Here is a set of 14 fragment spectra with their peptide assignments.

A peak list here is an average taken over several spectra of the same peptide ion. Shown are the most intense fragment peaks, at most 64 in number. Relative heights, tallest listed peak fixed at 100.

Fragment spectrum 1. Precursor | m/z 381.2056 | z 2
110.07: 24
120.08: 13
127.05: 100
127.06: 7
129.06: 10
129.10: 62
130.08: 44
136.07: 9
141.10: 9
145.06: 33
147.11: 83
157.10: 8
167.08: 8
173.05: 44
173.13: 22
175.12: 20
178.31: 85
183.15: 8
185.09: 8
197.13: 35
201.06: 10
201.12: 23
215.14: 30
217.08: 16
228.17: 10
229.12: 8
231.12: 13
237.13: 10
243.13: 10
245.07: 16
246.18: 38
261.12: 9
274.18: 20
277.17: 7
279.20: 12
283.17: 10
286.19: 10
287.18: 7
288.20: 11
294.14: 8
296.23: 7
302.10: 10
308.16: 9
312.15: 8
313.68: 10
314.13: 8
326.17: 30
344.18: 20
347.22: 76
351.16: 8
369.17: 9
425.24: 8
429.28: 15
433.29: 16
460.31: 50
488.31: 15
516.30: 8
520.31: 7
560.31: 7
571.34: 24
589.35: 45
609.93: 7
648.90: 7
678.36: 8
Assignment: GDEITVK
How sure: 99%
Order not fixed by the main ion series: G1-D2
Marked peaks: 129.10: y1-H2O, 130.08: y1-NH3, 145.06: a2, 147.11: y1, 173.05: b2, 228.17: y2-H2O, 246.18: y2, 302.10: b3, 344.18: y6-NH3^2+, 347.22: y3, 460.31: y4, 571.34: y5-H2O, 589.35: y5

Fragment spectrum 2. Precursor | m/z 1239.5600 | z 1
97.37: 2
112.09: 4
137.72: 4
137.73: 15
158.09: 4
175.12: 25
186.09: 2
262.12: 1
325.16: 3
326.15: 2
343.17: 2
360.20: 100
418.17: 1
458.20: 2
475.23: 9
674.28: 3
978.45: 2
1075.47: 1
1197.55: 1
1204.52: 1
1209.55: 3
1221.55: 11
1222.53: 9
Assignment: FNSSLSEDGQR
How sure: 90%
Order not fixed by the main ion series: F1-N2, S3-E7, G9-Q10
Marked peaks: 112.09: imm. R-NH3, 158.09: internal GQ-CO, 175.12: y1, 186.09: internal GQ, 262.12: b2, 360.20: y3, 475.23: y4, 674.28: y6-NH3, 978.45: y9, 1075.47: y10-NH3, 1221.55: precursor-H2O, 1222.53: precursor-NH3

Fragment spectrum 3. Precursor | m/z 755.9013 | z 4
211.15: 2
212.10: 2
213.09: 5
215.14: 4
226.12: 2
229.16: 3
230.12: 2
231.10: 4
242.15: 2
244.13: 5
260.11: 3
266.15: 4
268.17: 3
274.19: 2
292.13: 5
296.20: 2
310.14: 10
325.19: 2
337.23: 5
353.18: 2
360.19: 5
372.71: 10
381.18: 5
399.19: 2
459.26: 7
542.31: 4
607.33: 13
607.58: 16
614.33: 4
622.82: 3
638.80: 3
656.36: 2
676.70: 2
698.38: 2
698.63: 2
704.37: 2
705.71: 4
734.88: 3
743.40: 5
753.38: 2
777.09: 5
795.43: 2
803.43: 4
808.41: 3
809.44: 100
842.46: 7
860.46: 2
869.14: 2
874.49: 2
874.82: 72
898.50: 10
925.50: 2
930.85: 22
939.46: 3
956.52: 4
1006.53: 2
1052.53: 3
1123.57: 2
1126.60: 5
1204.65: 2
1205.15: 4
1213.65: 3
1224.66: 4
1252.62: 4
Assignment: ETPAPVPTLSPLRAEAVSIMTDAVRQDR
How sure: 90%
Order not fixed by the main ion series: E1-T2, P11-D22, A23-R28
Marked peaks: 211.15: internal PL, 213.09: b2-H2O, 215.14: internal TL, 231.10: b2, 266.15: internal PAP, 268.17: internal APV, 310.14: b3-H2O, 372.71: y6^2+, 381.18: b4-H2O, 399.19: b4, 676.70: y18^3+, 698.38: y26^4+, 698.63: y26^4+ isotope, 705.71: y19^3+, 743.40: y20^3+, 777.09: y21^3+, 809.44: y22^3+, 842.46: y23^3+, 874.82: y24^3+, 898.50: y25^3+, 930.85: y26^3+, 1205.15: y22-NH3^2+, 1213.65: y22^2+

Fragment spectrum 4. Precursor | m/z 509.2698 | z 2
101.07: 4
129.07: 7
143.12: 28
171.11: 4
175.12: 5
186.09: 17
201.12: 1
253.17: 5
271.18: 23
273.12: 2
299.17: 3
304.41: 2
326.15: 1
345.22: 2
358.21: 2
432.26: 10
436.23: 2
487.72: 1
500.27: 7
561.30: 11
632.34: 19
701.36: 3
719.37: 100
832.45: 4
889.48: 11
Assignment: GAGISAESGIR
How sure: 99%
Order not fixed by the main ion series: G1-A2, G9-I10
Marked peaks: 101.07: a2, 129.07: b2, 143.12: internal GI-CO, 171.11: internal GI, 175.12: y1, 186.09: b3, 201.12: internal IS, 271.18: y2-NH3, 299.17: b4, 345.22: y3, 432.26: y4, 436.23: y9-H2O^2+, 500.27: precursor-H2O^2+, 561.30: y5, 632.34: y6, 701.36: y7-H2O, 719.37: y7, 832.45: y8, 889.48: y9

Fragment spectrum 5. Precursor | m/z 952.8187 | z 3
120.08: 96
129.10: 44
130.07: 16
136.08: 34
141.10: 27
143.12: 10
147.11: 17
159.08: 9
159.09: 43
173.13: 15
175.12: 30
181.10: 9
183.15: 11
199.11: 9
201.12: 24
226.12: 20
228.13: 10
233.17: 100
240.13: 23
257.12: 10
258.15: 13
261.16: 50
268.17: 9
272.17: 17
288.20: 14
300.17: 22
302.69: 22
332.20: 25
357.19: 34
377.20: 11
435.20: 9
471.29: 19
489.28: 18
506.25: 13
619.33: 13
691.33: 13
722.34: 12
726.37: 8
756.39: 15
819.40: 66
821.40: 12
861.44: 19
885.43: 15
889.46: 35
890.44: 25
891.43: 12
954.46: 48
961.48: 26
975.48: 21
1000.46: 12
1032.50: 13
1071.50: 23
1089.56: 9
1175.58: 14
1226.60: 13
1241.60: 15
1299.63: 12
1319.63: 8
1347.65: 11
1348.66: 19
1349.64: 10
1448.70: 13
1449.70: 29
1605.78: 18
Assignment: FIAYTSLLHANSSPLGLADEHIETEK
How sure: 90%
Order not fixed by the main ion series: F1-I2, Y4-S13, P14-L15, G16-L17, T24-E25
Marked peaks: 120.08: imm. F, 129.10: y1-H2O, 136.08: imm. Y, 147.11: y1, 233.17: a2, 258.15: y2-H2O, 261.16: b2, 268.17: internal PLG, 332.20: b3, 377.20: y3, 506.25: y4, 619.33: y5, 726.37: y13^2+, 756.39: y6, 885.43: y7, 1000.46: y8, 1071.50: y9, 1241.60: y11

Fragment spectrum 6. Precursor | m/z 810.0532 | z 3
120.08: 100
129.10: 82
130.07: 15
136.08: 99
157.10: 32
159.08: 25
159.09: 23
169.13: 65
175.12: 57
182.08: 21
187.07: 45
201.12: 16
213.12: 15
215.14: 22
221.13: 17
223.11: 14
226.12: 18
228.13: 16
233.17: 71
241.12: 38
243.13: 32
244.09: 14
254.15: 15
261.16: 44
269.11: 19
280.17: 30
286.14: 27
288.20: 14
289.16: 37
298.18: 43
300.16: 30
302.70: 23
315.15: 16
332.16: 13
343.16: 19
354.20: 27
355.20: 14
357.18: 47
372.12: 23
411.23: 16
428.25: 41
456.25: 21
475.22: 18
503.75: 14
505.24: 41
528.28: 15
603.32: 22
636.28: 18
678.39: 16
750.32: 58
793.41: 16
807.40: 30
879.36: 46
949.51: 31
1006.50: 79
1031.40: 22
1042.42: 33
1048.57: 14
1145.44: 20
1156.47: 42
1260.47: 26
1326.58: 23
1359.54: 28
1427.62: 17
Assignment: GELGVPVTFTTGLNYENMSENR
How sure: 99%
Order not fixed by the main ion series: G1-E2, P6-T10, G12-L13, S19-E20
Marked peaks: 120.08: imm. F, 136.08: imm. Y, 159.08: a2, 175.12: y1, 187.07: b2, 254.15: internal GVP, 280.17: internal PVT-H2O, 289.16: y2, 298.18: internal PVT, 300.16: b3, 357.18: b4, 428.25: a5, 456.25: b5, 505.24: y4, 636.28: y5, 750.32: y6, 879.36: y7, 1042.42: y8, 1156.47: y9, 1326.58: y11, 1427.62: y12

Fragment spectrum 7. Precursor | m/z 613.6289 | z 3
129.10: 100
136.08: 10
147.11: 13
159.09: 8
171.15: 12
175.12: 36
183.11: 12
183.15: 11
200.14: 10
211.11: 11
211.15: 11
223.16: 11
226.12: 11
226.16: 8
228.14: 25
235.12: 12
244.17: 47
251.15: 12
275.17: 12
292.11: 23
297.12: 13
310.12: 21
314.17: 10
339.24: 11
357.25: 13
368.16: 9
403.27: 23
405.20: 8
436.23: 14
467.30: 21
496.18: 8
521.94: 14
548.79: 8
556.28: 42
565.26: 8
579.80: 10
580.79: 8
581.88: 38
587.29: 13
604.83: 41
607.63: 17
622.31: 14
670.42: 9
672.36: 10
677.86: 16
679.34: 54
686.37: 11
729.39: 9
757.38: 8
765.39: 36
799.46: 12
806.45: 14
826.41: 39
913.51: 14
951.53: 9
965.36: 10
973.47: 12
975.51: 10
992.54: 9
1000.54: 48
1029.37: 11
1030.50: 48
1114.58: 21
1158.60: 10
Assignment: GDHGEGKKGFFGWFNR
How sure: 99%
Order not fixed by the main ion series: G1-D2, G4-E5, G6-K7, F14-N15
Marked peaks: 159.09: imm. W, 175.12: y1, 292.11: b3-H2O, 310.12: b3, 405.20: b8^2+, 436.23: y3, 496.18: b5, 556.28: y14^3+, 579.80: y9^2+, 580.79: b11^2+, 607.63: precursor-H2O^3+, 622.31: y4, 672.36: y11^2+, 679.34: y5, 765.39: y13^2+, 826.41: y6, 973.47: y7, 1030.50: y8, 1158.60: y9

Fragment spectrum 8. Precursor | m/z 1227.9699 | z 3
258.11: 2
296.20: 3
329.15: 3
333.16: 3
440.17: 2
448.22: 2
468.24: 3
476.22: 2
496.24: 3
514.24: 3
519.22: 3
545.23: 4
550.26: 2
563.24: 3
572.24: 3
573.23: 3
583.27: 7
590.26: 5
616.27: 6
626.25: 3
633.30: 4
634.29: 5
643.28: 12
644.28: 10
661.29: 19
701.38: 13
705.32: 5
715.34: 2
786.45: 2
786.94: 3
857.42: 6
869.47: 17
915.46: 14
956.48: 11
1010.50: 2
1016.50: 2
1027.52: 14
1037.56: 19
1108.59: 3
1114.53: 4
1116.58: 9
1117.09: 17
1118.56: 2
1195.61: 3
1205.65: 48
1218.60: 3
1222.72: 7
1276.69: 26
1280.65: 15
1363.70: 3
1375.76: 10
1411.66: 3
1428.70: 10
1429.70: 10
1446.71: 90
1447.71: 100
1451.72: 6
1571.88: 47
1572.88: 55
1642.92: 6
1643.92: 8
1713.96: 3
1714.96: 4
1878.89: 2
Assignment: FGQGEAAPVVAPAPAPAPEVQTKHFTLKSDVLFN(deam)F
How sure: 90%
Order not fixed by the main ion series: F1-Q3, G4-E5, P8-V9, P12-A13, P14-A15, P16-F35
Marked peaks: 333.16: b3, 519.22: b5, 572.24: b6-H2O, 573.23: b6-NH3, 590.26: b6, 633.30: a7, 643.28: b7-H2O, 644.28: b7-H2O isotope, 661.29: b7, 857.42: b9, 956.48: b10, 1010.50: b11-NH3, 1027.52: b11, 1195.61: b13, 1363.70: b15, 1451.72: y12-NH3

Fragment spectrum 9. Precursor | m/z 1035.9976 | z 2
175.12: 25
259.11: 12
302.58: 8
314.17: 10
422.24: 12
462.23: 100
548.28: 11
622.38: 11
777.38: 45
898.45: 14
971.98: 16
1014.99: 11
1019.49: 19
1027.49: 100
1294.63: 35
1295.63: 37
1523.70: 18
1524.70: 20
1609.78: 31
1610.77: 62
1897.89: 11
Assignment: EVYRPWGKYDSIDTGER
How sure: 90%
Order not fixed by the main ion series: E1-R4, P5-D10, S11-D13, T14-E16
Marked peaks: 175.12: y1, 462.23: y4, 548.28: b4, 777.38: y7, 1027.49: precursor-NH3^2+, 1294.63: b10, 1295.63: b10 isotope, 1523.70: y13, 1524.70: y13 isotope, 1609.78: b13

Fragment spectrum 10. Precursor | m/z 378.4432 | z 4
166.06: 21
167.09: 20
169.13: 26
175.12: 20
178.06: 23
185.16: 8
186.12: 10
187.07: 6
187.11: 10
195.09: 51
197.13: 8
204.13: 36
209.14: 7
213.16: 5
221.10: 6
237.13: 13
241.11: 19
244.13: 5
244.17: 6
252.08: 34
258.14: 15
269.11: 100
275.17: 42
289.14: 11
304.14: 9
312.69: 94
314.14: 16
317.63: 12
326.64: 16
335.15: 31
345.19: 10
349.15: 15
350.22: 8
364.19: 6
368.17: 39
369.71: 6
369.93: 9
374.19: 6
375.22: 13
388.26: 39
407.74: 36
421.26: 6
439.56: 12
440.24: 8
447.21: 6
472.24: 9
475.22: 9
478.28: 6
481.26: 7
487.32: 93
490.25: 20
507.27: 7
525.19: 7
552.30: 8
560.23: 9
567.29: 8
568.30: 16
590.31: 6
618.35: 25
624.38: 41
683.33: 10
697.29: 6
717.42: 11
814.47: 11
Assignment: GHHGGNHPVKDVEK
How sure: 99%
Order not fixed by the main ion series: G4-N6, V12-K14
Marked peaks: 167.09: a2, 195.09: b2, 258.14: y2-H2O, 314.14: b3-H2O, 349.15: b7^2+, 364.19: y13^4+, 374.19: precursor-NH3^4+, 375.22: y3, 407.74: y7^2+, 439.56: y12^3+, 447.21: b9^2+, 472.24: y4-H2O, 490.25: y4, 560.23: b6, 590.31: y11^2+, 618.35: y5, 697.29: b7, 717.42: y6, 814.47: y7

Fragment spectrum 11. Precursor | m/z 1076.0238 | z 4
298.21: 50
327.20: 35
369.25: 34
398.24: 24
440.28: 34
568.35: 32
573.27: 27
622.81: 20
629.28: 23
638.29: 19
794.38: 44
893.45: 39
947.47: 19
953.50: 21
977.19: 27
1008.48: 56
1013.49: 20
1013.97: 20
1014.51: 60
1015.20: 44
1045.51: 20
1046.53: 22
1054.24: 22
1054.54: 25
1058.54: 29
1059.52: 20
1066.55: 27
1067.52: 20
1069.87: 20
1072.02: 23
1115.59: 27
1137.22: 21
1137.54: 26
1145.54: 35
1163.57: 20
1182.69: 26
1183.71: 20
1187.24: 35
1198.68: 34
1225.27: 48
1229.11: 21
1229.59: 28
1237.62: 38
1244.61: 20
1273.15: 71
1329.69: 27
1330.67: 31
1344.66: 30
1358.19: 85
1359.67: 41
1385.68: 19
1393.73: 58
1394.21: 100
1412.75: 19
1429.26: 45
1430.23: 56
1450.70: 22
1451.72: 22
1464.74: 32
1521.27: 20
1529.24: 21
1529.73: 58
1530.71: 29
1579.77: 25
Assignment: GDVDELIAQNAHRPFFMHGLSHWLGLDVHDVGVYGQDR
How sure: 90%
Order not fixed by the main ion series: G1-L6, Q9-H12, R13-L24, G25-D27, G32-V33, Y34-R38
Marked peaks: 298.21: internal LIA, 573.27: y10^2+, 622.81: y11^2+, 629.28: b6, 638.29: y5, 794.38: y7, 893.45: y8, 1008.48: y9, 1013.49: y26^3+, 1059.52: b19-H2O^2+, 1145.54: y10, 1163.57: y30^3+, 1187.24: y31^3+, 1244.61: y11, 1529.24: b27^2+, 1529.73: y14, 1530.71: y14 isotope, 1579.77: y27-NH3^2+

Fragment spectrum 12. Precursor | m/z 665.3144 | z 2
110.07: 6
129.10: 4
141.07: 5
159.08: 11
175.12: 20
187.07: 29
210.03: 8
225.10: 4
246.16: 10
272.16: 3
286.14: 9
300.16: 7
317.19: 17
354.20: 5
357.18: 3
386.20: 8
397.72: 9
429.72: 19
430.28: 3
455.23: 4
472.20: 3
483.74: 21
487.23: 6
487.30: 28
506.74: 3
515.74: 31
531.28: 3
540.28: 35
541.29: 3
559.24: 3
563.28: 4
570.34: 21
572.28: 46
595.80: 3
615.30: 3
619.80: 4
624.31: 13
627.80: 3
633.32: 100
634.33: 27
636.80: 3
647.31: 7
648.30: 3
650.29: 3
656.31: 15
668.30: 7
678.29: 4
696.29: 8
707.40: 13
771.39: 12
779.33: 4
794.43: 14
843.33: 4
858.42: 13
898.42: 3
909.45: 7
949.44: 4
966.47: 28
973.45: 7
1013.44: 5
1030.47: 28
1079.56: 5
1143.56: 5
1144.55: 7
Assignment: GEIGDSHM(ox)GLAAR
How sure: 99%
Order not fixed by the main ion series: none
Marked peaks: 110.07: imm. H, 159.08: a2, 175.12: y1, 187.07: b2, 225.10: internal SH, 246.16: y2, 272.16: a3, 286.14: internal IGD, 300.16: b3, 317.19: y3, 354.20: y7-CH4SO^2+, 357.18: b4, 386.20: y7^2+, 397.72: y8-CH4SO^2+, 429.72: y8^2+, 430.28: y4, 455.23: y9-CH4SO^2+, 472.20: b5, 483.74: y10-CH4SO^2+, 487.23: y9^2+, 487.30: y5, 506.74: y10-H2O^2+, 515.74: y10^2+, 540.28: y11-CH4SO^2+, 559.24: b6, 563.28: y11-H2O^2+, 570.34: y6-CH4SO, 572.28: y11^2+, 627.80: y12-H2O^2+, 633.32: precursor-CH4SO^2+, 634.33: y6, 636.80: y12^2+, 656.31: precursor-H2O^2+, 668.30: a7, 678.29: b7-H2O, 696.29: b7, 707.40: y7-CH4SO, 771.39: y7, 779.33: b8-CH4SO, 794.43: y8-CH4SO, 843.33: b8, 858.42: y8, 909.45: y9-CH4SO, 949.44: b10-CH4SO, 966.47: y10-CH4SO, 973.45: y9, 1013.44: b10, 1030.47: y10, 1079.56: y11-CH4SO, 1143.56: y11, 1144.55: y11 isotope

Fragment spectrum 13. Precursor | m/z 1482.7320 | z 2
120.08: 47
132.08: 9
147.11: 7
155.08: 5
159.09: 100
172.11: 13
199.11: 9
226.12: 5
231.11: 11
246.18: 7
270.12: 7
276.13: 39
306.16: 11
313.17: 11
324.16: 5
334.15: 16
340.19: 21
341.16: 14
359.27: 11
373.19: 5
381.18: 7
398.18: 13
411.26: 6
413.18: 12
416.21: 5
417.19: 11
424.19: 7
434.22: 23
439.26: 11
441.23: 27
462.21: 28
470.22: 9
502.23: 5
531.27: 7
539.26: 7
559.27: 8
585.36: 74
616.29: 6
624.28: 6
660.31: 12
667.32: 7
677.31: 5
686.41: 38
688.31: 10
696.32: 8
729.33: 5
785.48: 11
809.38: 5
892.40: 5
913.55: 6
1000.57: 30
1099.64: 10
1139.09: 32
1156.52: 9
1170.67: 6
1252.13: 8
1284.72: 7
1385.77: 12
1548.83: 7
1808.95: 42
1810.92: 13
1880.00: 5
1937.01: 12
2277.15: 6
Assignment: GAFWPEPGWGAPYYTNAVSQVTPELVK
How sure: 99%
Order not fixed by the main ion series: G1-F3, P7-W9, P12-Y13, S19-Q20, P23-E24
Marked peaks: 120.08: imm. F, 147.11: y1, 155.08: internal PG, 159.09: imm. W, 199.11: internal TP, 226.12: internal GAP, 246.18: y2, 276.13: b3, 306.16: internal FW-CO, 324.16: internal PEP, 334.15: internal FW, 340.19: internal PEL, 341.16: internal PGW, 359.27: y3, 381.18: internal PEPG, 398.18: internal PGWG, 413.18: internal WPE, 416.21: internal SQVT, 424.19: internal PYY, 434.22: a4, 439.26: internal PELV, 462.21: b4, 531.27: a5, 559.27: b5, 585.36: y5, 624.28: internal PEPGWG, 660.31: a6, 686.41: y6, 688.31: b6, 785.48: y7, 1000.57: y9, 1099.64: y10, 1139.09: y21^2+, 1156.52: b11, 1170.67: y11, 1252.13: y23^2+, 1284.72: y12, 1385.77: y13, 1548.83: y14, 1808.95: y16, 1880.00: y17, 1937.01: y18, 2277.15: y21

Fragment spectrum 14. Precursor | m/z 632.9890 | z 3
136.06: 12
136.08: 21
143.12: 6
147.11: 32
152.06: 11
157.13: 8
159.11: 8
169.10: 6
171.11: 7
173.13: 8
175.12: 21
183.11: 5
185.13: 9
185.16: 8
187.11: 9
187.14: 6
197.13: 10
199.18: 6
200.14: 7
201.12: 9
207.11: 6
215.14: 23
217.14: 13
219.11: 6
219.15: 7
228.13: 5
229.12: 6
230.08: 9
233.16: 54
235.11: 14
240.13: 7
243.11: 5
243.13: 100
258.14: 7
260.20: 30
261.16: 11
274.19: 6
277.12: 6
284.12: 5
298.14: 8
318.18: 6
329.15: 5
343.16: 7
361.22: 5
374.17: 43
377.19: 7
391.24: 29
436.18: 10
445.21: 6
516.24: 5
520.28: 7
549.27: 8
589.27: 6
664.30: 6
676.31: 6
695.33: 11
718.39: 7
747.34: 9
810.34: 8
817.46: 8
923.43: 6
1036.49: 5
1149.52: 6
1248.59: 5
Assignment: FIGALFVNQDKDIC(cam)EK
How sure: 99%
Order not fixed by the main ion series: F1-I2, A4-F6, N8-K11, C14-E15
Marked peaks: 147.11: y1, 233.16: a2, 258.14: y2-H2O, 261.16: b2, 318.18: b3, 436.18: y3, 445.21: y7-H2O^2+, 549.27: y4, 664.30: y5, 1149.52: y9, 1248.59: y10

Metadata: The analysed material came from Escherichia coli. Precursors were fragmented using HCD.